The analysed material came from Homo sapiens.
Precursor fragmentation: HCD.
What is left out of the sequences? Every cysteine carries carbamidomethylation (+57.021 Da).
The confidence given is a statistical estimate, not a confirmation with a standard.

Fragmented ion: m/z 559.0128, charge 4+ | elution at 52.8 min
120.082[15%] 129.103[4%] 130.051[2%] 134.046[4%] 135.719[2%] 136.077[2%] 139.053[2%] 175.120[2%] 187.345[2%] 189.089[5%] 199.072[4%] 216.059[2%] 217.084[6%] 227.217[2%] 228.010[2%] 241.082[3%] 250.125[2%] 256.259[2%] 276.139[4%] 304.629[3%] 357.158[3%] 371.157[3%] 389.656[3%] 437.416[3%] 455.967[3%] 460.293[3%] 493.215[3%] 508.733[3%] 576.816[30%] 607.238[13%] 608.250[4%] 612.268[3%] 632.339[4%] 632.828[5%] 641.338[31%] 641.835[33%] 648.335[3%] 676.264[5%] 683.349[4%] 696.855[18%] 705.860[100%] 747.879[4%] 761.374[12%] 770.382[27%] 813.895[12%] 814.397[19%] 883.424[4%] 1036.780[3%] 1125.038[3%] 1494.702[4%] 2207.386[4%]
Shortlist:
  M[Oxidation]KDTDSEEEIREAFRVFD (0.99)
Calculated monoisotopic mass: 2232.0005 Da
Error: +9.7 ppm
Matched intensity: 81%
Order taken from the database: M1-K2, D3-D5, I10-R11, E12-A13, F14-F17
Marked peaks: 134.046 = y1 +D, 683.349 = y5, 883.424 = y7 +EA, 576.816 = y9(2+) +IR, 641.338 = y10(2+) +E, 705.860 = y11(2+) +E, 770.382 = y12(2+) +E, 813.895 = y13(2+) +S, 276.139 = b2 +M[Oxidation]K, 607.238 = b5 +DTD, 632.339 = y10-H2O(2+), 632.828 = y10-NH3(2+), 696.855 = y11-H2O(2+), 761.374 = y12-H2O(2+), 676.264 = b6-H2O, 189.089 = DT-CO internal, 199.072 = DT-H2O internal, 217.084 = DT internal, 120.082 = imm. F, 641.835 = y10(2+)+i, 814.397 = y13(2+)+i